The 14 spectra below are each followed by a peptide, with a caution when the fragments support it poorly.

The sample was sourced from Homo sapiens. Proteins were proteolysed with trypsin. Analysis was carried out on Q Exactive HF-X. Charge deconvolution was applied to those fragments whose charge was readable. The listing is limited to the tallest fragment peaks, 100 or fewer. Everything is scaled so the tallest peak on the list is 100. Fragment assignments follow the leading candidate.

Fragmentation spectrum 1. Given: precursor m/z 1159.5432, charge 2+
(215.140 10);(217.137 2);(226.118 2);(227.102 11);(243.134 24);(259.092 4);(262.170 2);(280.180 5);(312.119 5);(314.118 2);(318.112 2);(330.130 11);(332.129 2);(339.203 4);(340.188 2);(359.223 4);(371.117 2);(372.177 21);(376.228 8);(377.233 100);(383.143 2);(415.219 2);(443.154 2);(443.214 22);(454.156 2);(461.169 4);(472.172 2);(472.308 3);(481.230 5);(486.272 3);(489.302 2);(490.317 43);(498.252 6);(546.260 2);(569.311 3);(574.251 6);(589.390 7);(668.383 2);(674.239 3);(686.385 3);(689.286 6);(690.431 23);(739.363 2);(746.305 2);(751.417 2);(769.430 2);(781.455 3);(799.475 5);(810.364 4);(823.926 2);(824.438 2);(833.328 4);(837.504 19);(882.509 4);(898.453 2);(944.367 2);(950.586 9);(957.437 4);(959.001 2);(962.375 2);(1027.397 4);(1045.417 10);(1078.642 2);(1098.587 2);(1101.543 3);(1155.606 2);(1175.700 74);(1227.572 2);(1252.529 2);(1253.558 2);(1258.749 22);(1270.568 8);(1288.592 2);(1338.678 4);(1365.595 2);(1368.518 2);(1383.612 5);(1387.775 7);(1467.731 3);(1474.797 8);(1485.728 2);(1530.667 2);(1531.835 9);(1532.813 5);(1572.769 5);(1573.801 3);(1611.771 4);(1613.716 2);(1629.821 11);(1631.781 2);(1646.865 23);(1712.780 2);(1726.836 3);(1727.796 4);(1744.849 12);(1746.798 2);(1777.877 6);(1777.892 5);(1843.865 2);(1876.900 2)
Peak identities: -
Proposed sequence: unassigned

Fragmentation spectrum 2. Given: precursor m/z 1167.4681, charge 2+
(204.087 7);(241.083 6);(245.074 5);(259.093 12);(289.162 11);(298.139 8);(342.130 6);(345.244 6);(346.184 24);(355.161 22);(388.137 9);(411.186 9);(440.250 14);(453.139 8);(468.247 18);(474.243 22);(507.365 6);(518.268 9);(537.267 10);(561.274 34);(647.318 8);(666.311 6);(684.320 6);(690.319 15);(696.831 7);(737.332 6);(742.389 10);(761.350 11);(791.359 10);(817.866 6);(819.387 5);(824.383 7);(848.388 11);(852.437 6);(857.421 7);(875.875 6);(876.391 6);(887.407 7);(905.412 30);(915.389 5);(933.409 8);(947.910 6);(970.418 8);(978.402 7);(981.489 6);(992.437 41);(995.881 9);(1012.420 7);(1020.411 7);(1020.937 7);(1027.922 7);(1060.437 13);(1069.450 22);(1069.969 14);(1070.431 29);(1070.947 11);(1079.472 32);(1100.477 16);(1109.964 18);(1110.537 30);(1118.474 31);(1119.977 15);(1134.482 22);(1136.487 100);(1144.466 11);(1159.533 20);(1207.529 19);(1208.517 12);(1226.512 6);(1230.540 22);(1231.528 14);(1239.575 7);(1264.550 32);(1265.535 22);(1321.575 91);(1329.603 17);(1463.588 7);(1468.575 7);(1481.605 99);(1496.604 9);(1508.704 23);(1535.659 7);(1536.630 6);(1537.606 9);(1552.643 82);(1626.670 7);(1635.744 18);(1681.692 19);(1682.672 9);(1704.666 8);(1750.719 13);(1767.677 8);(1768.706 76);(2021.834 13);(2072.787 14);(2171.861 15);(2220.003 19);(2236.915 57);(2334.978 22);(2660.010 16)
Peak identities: 289.16 (y3 +GGR); 346.18 (y4 +G); 474.24 (y6 +GA); 561.27 (y7 +S); 690.32 (y8 +E); 761.35 (y9 +A); 848.39 (y10 +S); 905.41 (y11 +G); 992.44 (y12 +S); 1079.47 (y13 +S); 1136.49 (y14 +G); 1207.53 (y15 +A); 1264.55 (y16 +G); 1321.58 (y17 +G); 1481.61 (y18 +C[Carbamidomethyl]); 1552.64 (y19 +A); 1681.69 (y20 +E); 1768.71 (y21 +S); 453.14 (b4); 887.41 (y11-H2O); 1463.59 (y18-H2O); 1750.72 (y21-H2O); 298.14 (b3-H3PO4); 355.16 (b4-H3PO4); 468.25 (b5-H3PO4); 684.32 (b7-H3PO4); 915.39 (b9-H3PO4); 1100.48 (b12-H3PO4); 1118.47 (parent-H3PO4²⁺)
Proposed sequence: S[Phospho]LDGLSEAC[Carbamidomethyl]GGAGSSGSAESGAGGGR
Chance of being right: 0.99
Calculated monoisotopic mass: 2332.9227 Da
Taxon: Homo sapiens

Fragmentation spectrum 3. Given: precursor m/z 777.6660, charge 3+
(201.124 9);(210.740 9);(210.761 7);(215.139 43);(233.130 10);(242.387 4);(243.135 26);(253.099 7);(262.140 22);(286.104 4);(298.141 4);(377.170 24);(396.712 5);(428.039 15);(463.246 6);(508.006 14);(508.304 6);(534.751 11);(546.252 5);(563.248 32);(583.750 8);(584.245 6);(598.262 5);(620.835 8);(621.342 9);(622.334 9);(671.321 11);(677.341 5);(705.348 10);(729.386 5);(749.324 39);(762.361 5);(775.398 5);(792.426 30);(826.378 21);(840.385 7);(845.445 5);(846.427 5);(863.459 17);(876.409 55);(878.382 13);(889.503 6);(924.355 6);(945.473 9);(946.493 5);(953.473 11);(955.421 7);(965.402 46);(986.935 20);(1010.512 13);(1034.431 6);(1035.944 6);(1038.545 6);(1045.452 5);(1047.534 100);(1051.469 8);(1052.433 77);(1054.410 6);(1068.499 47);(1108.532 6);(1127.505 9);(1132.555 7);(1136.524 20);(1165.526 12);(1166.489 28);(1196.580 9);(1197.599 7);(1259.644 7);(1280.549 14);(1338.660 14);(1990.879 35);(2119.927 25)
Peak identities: 262.14 (y2 +DK); 377.17 (y3 +D); 563.25 (y4 +W); 749.32 (y5 +W); 878.38 (y6 +E); 965.40 (y7 +S); 1052.43 (y8 +S); 1165.53 (y9 +L); 1280.55 (y10 +D); 243.14 (b2 +LE); 1166.49 (b9); 583.75 (b9²⁺); 1990.88 (y16-H3PO4); 1035.94 (y16-H2O²⁺); 2119.93 (y17-H3PO4); 840.39 (b7-H3PO4); 953.47 (b8-H3PO4); 1034.43 (b8-NH3); 1068.50 (b9-H3PO4); 534.75 (b9-H3PO4²⁺); 215.14 (a2); 201.12 (internal-LS)
Proposed sequence: LEEDRQS[Phospho]LDLSSEWWDDK
Chance of being right: 0.99
Calculated monoisotopic mass: 2329.9740 Da
Taxon: Homo sapiens

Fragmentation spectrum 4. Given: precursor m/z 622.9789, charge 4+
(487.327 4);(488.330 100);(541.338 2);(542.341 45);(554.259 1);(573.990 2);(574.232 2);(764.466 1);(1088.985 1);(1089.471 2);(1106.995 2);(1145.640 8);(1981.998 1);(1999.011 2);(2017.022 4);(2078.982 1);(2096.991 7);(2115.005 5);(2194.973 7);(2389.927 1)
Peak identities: -
Proposed sequence: no confident match

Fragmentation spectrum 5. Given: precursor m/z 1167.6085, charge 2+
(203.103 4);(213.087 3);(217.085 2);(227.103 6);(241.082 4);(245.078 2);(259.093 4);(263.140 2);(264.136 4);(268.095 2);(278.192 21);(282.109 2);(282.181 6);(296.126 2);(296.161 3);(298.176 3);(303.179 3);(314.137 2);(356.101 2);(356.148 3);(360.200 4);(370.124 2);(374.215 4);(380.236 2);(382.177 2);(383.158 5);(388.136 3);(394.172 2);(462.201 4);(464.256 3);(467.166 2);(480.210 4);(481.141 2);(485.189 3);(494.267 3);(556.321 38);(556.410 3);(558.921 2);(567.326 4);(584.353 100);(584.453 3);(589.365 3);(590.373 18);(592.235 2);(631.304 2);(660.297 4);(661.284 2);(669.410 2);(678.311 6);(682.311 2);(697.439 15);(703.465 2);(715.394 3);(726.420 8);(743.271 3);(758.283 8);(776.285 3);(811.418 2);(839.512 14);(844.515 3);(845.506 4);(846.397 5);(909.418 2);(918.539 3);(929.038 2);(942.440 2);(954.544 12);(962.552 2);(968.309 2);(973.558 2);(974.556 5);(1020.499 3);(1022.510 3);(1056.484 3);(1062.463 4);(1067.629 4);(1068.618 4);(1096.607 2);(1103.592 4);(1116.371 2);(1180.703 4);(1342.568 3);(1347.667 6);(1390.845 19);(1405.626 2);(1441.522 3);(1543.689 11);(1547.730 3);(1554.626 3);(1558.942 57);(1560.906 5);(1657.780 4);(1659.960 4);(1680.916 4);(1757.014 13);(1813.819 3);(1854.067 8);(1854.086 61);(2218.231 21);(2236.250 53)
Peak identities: 303.18 (y2 +QR); 360.20 (y3 +G); 556.32 (y5 +PV); 669.41 (y6 +I); 726.42 (y7 +G); 839.51 (y8 +L); 954.54 (y9 +D); 1067.63 (y10 +L); 1180.70 (y11 +L); 1390.85 (y13 +PL); 1558.94 (y15 +PA); 1659.96 (y16 +T); 1757.01 (y17 +P); 1854.09 (y18 +P); 314.14 (b3 +TPD); 481.14 (b4 +S[Phospho]); 776.29 (b7 +PPT); 918.54 (y18-H2O²⁺); 296.13 (b3-H2O); 383.16 (b4-H3PO4); 480.21 (b5-H3PO4); 678.31 (b7-H3PO4); 758.28 (b7-H2O); 846.40 (b9-H3PO4); 1680.92 (b17-H3PO4); 282.18 (internal-APL); 296.16 (internal-PPT)
Proposed sequence: TPDS[Phospho]PPTPAPLLLDLGIPVGQR
Chance of being right: 0.70
Runners-up: T[Phospho]PDSPPTPAPLLLDLGIPVGQR - 0.30
These differ only in where the modification sits.
Taxon: Homo sapiens

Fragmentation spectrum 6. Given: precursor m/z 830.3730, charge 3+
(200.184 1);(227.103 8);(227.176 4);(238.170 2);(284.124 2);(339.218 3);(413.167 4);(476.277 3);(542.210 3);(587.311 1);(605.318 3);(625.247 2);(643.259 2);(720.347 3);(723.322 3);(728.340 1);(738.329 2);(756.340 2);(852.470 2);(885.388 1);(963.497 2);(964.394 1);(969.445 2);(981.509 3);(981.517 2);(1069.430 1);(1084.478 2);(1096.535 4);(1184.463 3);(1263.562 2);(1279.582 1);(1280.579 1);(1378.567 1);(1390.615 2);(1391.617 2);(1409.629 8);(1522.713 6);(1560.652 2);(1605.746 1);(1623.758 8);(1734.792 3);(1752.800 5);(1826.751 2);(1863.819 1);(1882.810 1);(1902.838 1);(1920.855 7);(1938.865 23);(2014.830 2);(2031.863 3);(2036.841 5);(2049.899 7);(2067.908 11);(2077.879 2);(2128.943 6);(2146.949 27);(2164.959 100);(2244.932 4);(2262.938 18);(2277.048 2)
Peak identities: -
Proposed sequence: no peptide assigned

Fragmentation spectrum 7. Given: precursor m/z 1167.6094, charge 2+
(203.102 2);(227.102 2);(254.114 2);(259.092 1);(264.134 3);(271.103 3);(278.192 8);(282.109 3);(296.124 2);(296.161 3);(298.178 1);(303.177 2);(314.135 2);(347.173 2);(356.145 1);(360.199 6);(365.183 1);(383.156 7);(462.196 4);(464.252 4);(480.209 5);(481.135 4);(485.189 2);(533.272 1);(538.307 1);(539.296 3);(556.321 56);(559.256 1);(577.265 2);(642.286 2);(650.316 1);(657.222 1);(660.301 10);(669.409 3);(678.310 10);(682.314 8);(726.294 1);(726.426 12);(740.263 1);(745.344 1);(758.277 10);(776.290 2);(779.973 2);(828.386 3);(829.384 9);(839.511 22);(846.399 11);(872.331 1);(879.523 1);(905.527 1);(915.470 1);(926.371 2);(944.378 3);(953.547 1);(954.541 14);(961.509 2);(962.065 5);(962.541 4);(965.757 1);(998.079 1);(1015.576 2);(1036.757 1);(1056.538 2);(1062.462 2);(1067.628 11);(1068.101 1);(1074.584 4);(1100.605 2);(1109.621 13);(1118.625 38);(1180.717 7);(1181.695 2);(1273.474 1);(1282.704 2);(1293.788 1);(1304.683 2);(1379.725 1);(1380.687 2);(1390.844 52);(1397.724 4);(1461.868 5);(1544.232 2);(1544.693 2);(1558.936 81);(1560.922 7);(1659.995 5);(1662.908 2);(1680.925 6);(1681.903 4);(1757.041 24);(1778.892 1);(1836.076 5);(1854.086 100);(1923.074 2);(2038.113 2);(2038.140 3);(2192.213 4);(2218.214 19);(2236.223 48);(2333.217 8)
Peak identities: 303.18 (y2 +QR); 360.20 (y3 +G); 556.32 (y5 +PV); 669.41 (y6 +I); 726.43 (y7 +G); 839.51 (y8 +L); 954.54 (y9 +D); 1067.63 (y10 +L); 1180.72 (y11 +L); 1293.79 (y12 +L); 1390.84 (y13 +P); 1461.87 (y14 +A); 1558.94 (y15 +P); 779.97 (y15²⁺); 1660.00 (y16 +T); 1757.04 (y17 +P); 1854.09 (y18 +P); 314.14 (b3 +TPD); 481.14 (b4 +S[Phospho]); 776.29 (b7 +PPT); 944.38 (b9 +PA); 1380.69 (b13); 1778.89 (b17); 539.30 (y5-NH3); 1836.08 (y18-H2O); 962.07 (y19-H3PO4²⁺); 2038.14 (y20-H3PO4); 1068.10 (y21-H3PO4²⁺); 296.12 (b3-H2O); 383.16 (b4-H3PO4); 480.21 (b5-H3PO4); 577.27 (b6-H3PO4); 657.22 (b6-H2O); 678.31 (b7-H3PO4); 758.28 (b7-H2O); 846.40 (b9-H3PO4); 926.37 (b9-H2O); 1056.54 (b11-H3PO4); 1282.70 (b13-H3PO4); 1397.72 (b14-H3PO4); 1680.93 (b17-H3PO4); 1118.63 (parent-H3PO4²⁺); 296.16 (internal-PPT); 464.25 (internal-PPTPA)
Proposed sequence: TPDS[Phospho]PPTPAPLLLDLGIPVGQR
Chance of being right: 0.98
Calculated monoisotopic mass: 2333.2032 Da
Taxon: Homo sapiens

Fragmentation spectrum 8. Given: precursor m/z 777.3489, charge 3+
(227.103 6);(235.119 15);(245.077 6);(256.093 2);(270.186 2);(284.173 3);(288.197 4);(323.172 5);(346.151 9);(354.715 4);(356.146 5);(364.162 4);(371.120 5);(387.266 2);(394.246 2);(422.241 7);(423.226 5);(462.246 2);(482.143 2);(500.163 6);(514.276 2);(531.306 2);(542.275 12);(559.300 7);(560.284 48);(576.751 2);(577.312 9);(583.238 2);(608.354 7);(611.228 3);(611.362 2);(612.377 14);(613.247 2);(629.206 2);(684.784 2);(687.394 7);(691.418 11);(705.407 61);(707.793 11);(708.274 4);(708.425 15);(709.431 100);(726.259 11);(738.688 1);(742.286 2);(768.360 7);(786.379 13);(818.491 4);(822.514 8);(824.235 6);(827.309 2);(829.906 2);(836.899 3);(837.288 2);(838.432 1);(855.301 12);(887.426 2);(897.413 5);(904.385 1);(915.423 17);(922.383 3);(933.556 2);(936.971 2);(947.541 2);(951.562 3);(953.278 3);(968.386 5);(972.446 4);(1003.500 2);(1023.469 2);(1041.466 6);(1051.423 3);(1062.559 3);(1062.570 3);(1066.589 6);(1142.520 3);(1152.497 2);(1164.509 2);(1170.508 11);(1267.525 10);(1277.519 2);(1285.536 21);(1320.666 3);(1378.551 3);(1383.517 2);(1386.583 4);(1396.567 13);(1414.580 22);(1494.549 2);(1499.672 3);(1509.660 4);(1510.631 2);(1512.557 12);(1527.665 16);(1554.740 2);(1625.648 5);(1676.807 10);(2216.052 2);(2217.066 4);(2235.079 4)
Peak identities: 284.17 (y2 +HK); 608.35 (y5 +PQV); 705.41 (y6 +P); 818.49 (y7 +L); 947.54 (y8 +E); 1062.56 (y9 +D); 235.12 (b2 +HP); 364.16 (b3 +E); 560.28 (b5 +PV); 786.38 (b7 +PE); 915.42 (b8 +E); 972.45 (b9 +G); 1383.52 (b12 +S[Phospho]ED); 1512.56 (b13 +E); 1625.65 (b14 +L); 836.90 (y15-H3PO4²⁺); 346.15 (b3-H2O); 542.28 (b5-H2O); 897.41 (b8-H2O); 1041.47 (b10-H3PO4); 1170.51 (b11-H3PO4); 1285.54 (b12-H3PO4); 1414.58 (b13-H3PO4); 1494.55 (b13-H2O); 707.79 (b13-H3PO4²⁺); 1527.67 (b14-H3PO4); 887.43 (a8); 227.10 (internal-PE); 245.08 (internal-ED); 323.17 (internal-PPQ); 356.15 (internal-PEE); 422.24 (internal-PPQV); 423.23 (internal-PEPV); 462.25 (internal-PQVH); 559.30 (internal-PPQVH)
Proposed sequence: HPEPVPEEGS[Phospho]EDELPPQVHK
Chance of being right: 0.99
Calculated monoisotopic mass: 2329.0264 Da
Taxon: Homo sapiens

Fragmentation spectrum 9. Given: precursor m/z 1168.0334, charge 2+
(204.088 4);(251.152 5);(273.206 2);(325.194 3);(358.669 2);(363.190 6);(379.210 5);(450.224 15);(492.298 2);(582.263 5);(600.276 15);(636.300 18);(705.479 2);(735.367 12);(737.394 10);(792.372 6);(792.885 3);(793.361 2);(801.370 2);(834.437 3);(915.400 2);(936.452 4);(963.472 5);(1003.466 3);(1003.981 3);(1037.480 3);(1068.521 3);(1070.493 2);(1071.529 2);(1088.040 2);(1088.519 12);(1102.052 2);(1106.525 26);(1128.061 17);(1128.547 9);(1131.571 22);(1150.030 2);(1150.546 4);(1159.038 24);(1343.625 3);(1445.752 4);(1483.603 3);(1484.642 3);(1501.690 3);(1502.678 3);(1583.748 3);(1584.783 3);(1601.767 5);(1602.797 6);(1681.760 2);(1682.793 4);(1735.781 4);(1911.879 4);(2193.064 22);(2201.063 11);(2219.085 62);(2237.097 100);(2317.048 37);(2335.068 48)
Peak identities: 363.19 (y3 +SEK); 450.22 (y4 +S); 636.30 (y5 +W); 735.37 (y6 +V); 834.44 (y7 +V); 963.47 (y8 +E); 1131.57 (y10 +PA); 1735.78 (y16); 1003.47 (y19²⁺ +GGR); 600.28 (b6); 936.45 (b10); 582.26 (b6-H2O); 1106.53 (b12-H3PO4); 1483.60 (b15-H2O); 1601.77 (b17-H3PO4); 1681.76 (b17-H2O); 1159.04 (parent-H2O²⁺); 2335.07 (parent)
Proposed sequence: EAEGGRPPAATS[Phospho]PAEVVWSSEK
Chance of being right: 0.80
Runners-up: EAEGGRPPAAT[Phospho]SPAEVVWSSEK - 0.10
These differ only in where the modification sits.
Taxon: Homo sapiens

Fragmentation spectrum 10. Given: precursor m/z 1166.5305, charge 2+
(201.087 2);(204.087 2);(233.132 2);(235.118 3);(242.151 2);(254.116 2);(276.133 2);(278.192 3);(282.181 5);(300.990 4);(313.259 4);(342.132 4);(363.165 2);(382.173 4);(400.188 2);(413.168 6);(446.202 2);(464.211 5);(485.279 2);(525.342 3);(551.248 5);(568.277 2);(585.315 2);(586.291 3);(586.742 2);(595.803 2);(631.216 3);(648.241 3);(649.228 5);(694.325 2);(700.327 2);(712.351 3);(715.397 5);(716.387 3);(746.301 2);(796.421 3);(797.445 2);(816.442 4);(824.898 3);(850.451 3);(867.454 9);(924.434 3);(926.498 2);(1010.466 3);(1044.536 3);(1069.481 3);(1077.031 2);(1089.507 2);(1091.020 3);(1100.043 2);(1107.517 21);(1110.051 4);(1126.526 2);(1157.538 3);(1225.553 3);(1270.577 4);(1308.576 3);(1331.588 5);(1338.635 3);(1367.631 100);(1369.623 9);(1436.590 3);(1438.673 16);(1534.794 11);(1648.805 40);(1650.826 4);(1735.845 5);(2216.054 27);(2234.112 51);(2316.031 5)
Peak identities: 464.21 (y4); 694.33 (y6 +MV); 1010.47 (y9 +TSQ); 1107.52 (y10 +P); 1270.58 (y11 +Y); 1367.63 (y12 +P); 1438.67 (y13 +A); 1648.81 (y15 +PL); 824.90 (y15²⁺); 1735.85 (y16 +S); 242.15 (b2 +QL); 1225.55 (b11); 446.20 (y4-H2O); 1089.51 (y10-H2O); 586.29 (b6-H3PO4); 796.42 (b8-H3PO4); 867.45 (b9-H3PO4); 1157.54 (parent-H2O²⁺); 282.18 (internal-PLA)
Proposed sequence: QLSS[Phospho]TSPLAPYPTSQMVSSDR
Chance of being right: 0.50
Runners-up: QLS[Phospho]STSPLAPYPTSQMVSSDR - 0.25; QLSST[Phospho]SPLAPYPTSQMVSSDR - 0.15; QLSSTS[Phospho]PLAPYPTSQMVSSDR - 0.05
These differ only in where the modification sits.
Taxon: Homo sapiens

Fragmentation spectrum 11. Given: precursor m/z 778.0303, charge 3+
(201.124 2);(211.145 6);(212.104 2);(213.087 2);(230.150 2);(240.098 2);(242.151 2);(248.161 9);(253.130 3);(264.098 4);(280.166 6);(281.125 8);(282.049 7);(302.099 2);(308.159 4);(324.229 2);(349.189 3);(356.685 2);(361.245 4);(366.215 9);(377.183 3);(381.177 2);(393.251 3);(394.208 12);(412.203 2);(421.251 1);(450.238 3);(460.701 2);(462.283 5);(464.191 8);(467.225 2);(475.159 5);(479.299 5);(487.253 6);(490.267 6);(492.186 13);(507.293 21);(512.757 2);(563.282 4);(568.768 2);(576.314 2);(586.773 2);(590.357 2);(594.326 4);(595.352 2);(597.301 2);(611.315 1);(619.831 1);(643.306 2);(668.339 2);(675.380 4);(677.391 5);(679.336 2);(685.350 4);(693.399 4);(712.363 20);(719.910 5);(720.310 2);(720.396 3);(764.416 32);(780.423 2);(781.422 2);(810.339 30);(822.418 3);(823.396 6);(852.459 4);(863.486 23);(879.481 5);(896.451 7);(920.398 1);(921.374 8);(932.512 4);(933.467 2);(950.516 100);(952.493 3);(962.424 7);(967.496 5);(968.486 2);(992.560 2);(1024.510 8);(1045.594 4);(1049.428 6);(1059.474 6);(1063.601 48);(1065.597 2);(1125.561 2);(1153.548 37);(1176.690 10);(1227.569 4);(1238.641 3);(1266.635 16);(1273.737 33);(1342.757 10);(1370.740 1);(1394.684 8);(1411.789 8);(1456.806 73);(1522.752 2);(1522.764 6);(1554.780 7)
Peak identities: 810.34 (y6); 302.10 (b3 +ADD); 668.34 (b6 +PLR); 781.42 (b7 +L); 896.45 (b8 +D); 1024.51 (b9 +Q); 512.76 (b9²⁺); 1153.55 (b10 +E); 1266.64 (b11 +L); 1394.68 (b12 +Q); 1522.75 (b13 +Q); 487.25 (y4-H3PO4); 308.16 (y5-H3PO4²⁺); 712.36 (y6-H3PO4); 356.69 (y6-H3PO4²⁺); 920.40 (y7-H2O); 921.37 (y7-NH3); 460.70 (y7-H2O²⁺); 968.49 (y8-H3PO4); 1049.43 (y8-NH3); 568.77 (b10-NH3²⁺); 1125.56 (a10); 1238.64 (a11)
Proposed sequence: ADDPLRLDQELQQPQT[Phospho]QEK
Chance of being right: 0.99
Calculated monoisotopic mass: 2331.0744 Da
Taxon: Homo sapiens

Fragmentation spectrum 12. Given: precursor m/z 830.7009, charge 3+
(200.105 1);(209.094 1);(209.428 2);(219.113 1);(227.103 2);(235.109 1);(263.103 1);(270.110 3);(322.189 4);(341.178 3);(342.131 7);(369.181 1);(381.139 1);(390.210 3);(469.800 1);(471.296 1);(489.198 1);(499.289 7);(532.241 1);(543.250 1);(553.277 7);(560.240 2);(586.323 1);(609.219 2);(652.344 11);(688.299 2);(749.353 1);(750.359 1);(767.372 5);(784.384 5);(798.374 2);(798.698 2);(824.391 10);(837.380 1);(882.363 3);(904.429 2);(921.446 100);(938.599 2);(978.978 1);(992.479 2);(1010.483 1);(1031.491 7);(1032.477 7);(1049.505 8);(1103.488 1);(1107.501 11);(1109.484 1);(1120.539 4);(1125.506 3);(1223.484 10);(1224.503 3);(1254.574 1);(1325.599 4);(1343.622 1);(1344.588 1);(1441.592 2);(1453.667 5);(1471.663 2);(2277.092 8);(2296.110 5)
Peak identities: 390.21 (y3 +SQR); 553.28 (y4 +Y); 652.34 (y5 +V); 767.37 (y6 +D); 824.39 (y7 +G); 921.45 (y8 +P); 1049.51 (y9 +Q); 1120.54 (y10 +A); 499.29 (b4); 586.32 (b5 +S); 882.36 (b7 +S[Phospho]E); 1223.48 (b10 +PED); 1441.59 (b12 +FA); 749.35 (y6-H2O); 1031.49 (y9-H2O); 1032.48 (y9-NH3); 369.18 (b3-NH3); 784.38 (b7-H3PO4); 1010.48 (b9-H3PO4); 1125.51 (b10-H3PO4); 1343.62 (b12-H3PO4); 1471.66 (b13-H3PO4); 471.30 (a4); 200.11 (internal-AQ); 209.09 (internal-EP-H2O); 219.11 (internal-FA); 227.10 (internal-EP); 235.11 (internal-DF-CO); 263.10 (internal-DF); 270.11 (internal-PGD); 342.13 (internal-PED); 489.20 (internal-PEDF); 532.24 (internal-PGDVY); 560.24 (internal-PEDFA); 688.30 (internal-PEDFAQ)
Proposed sequence: KEQISS[Phospho]EPEDFAQPGDVYSQR
Chance of being right: 0.95
Calculated monoisotopic mass: 2489.0748 Da
Taxon: Homo sapiens

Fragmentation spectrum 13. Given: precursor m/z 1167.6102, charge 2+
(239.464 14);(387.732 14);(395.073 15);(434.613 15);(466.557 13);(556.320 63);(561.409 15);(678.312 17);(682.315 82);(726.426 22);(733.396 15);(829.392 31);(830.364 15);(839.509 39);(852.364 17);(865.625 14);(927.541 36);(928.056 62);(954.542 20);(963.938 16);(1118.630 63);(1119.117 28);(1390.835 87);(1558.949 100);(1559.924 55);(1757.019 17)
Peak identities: 556.32 (y5); 726.43 (y7 +GI); 839.51 (y8 +L); 954.54 (y9 +D); 1390.84 (y13); 1558.95 (y15 +PA); 1757.02 (y17 +PT); 927.54 (y18²⁺ +P); 678.31 (b7-H3PO4); 1118.63 (parent-H3PO4²⁺)
Proposed sequence: T[Phospho]PDSPPTPAPLLLDLGIPVGQR
Chance of being right: 0.70
Runners-up: TPDS[Phospho]PPTPAPLLLDLGIPVGQR - 0.20
These differ only in where the modification sits.
Taxon: Homo sapiens

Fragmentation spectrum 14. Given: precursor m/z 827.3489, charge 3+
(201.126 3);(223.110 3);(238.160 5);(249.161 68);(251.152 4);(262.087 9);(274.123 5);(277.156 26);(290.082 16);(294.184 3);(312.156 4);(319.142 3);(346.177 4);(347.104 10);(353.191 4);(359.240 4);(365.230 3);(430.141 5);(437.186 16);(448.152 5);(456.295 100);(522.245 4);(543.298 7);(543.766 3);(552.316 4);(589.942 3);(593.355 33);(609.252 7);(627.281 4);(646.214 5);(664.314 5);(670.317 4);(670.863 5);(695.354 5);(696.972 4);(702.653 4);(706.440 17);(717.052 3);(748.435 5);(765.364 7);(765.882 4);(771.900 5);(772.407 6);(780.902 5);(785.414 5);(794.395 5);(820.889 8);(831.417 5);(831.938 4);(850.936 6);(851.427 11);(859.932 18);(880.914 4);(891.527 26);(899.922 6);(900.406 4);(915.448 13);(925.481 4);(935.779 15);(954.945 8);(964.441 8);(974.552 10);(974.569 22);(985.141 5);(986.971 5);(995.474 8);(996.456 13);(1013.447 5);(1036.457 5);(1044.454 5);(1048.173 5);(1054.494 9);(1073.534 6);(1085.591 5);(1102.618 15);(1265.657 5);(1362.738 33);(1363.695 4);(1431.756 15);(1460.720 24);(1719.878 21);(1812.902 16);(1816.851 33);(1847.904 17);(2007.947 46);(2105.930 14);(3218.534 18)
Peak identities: 359.24 (y3 +AIR); 456.30 (y4 +P); 593.36 (y5 +H); 706.44 (y6 +L); 891.53 (y8 +GQ); 1460.72 (y12); 277.16 (b2 +YL); 437.19 (b3 +C[Carbamidomethyl]); 974.55 (y9-H3PO4); 1102.62 (y10-H3PO4); 1362.74 (y12-H3PO4); 765.36 (y13-H3PO4²⁺); 1816.85 (y16-H3PO4); 1013.45 (y17-H2O²⁺); 2105.93 (y18-H3PO4); 249.16 (a2); 251.15 (internal-LH); 262.09 (internal-C[Carbamidomethyl]E-CO); 274.12 (internal-LC[Carbamidomethyl]); 290.08 (internal-C[Carbamidomethyl]E); 347.10 (internal-C[Carbamidomethyl]EG); 448.15 (internal-C[Carbamidomethyl]EGT)
Proposed sequence: YLC[Carbamidomethyl]EGTES[Phospho]PYQT[Phospho]GQLHPAIR
Chance of being right: 0.95
Calculated monoisotopic mass: 2479.0280 Da
Taxon: Homo sapiens